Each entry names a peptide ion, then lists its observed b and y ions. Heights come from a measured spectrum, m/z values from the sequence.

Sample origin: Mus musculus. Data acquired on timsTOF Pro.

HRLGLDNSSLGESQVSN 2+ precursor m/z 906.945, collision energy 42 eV
920.432: 30 (y9)
806.427: 99 (b7)
720.316: 43 (y7)
692.384: 84 (b6)
534.252: 88 (y5)
464.273: 100 (b4)

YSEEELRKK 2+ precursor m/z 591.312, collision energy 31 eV
1035.510: 77 (b8)
1018.553: 89 (y8)
931.521: 73 (y7)
907.416: 65 (b7)
802.478: 77 (y6)
673.436: 100 (y5)
638.230: 56 (b5)
544.393: 87 (y4)
509.188: 31 (b4)
431.309: 12 (y3)
380.145: 36 (b3)

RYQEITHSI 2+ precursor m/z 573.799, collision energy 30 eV
990.489: 18 (y8)
928.464: 21 (b7)
827.426: 18 (y7)
791.405: 100 (b6)
699.367: 23 (y6)
690.357: 42 (b5)
577.273: 49 (b4)
570.325: 14 (y5)
457.241: 14 (y4)
448.230: 12 (b3)
356.193: 32 (y3)

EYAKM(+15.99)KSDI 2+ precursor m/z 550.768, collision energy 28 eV
969.435: 31 (b8)
854.408: 29 (b7)
808.423: 100 (y7)
767.376: 34 (b6)
737.386: 47 (y6)
639.281: 30 (b5)
609.291: 45 (y5)
462.256: 33 (y4)
334.161: 47 (y3)

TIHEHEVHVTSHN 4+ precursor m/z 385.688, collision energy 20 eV
922.438: 52 (y8)
846.410: 18 (b7)
793.395: 23 (y7)
747.342: 37 (b6)
694.327: 40 (y6)
635.812: 68 (b11²⁺)
618.299: 37 (b5)
594.773: 43 (y10²⁺)
592.296: 40 (b10²⁺)
557.268: 32 (y5)
530.252: 54 (y9²⁺)
492.238: 82 (b8²⁺)
481.241: 100 (b4)
461.723: 79 (y8²⁺)
458.199: 39 (y4)
397.201: 65 (y7²⁺)
357.152: 62 (y3)
347.667: 69 (y6²⁺)